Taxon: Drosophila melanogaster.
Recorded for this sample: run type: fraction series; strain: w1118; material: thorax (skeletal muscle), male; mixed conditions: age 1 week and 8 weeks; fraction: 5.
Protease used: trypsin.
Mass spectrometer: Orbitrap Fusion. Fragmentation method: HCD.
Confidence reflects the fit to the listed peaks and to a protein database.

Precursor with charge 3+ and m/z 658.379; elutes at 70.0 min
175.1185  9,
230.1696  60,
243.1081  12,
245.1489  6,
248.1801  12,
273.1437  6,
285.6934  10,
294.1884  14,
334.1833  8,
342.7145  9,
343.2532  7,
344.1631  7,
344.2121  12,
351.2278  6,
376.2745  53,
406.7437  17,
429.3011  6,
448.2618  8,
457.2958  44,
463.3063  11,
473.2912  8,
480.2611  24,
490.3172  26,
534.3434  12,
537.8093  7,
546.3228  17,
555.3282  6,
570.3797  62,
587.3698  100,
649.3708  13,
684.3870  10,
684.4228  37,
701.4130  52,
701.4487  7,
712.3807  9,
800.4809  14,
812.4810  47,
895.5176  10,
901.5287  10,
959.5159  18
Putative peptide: [TMT6plex]-NLINQM[Oxidation]LTVNPNK[TMT6plex], probability 99%
Mods: a TMT 6/10/11-plex tag on the N-terminus, oxidation on M6 and a TMT 6/10/11-plex tag on K13
Molecular formula: C80[13C]8H151N21[15N]2O25S
Calculated monoisotopic mass: 1972.1181 Da
Explained intensity: 74%
Backbone bonds with an ion: 12 of 12
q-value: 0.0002
Marked peaks: y1 (376.2745), y2 (490.3172), y3 (587.3698), y3^2 (294.1884), y4 (701.4130), y5 (800.4809), y6 (901.5287), b1 (344.2121), b2 (457.2958), b3 (570.3797), b4 (684.4228), b5 (812.4810), b6 (959.5159), y2-NH3 (473.2912), y4-NH3 (684.3870), b6-CH4SO (895.5176), a2 (429.3011), int NQ (243.1081), cleaved tag (230.1696)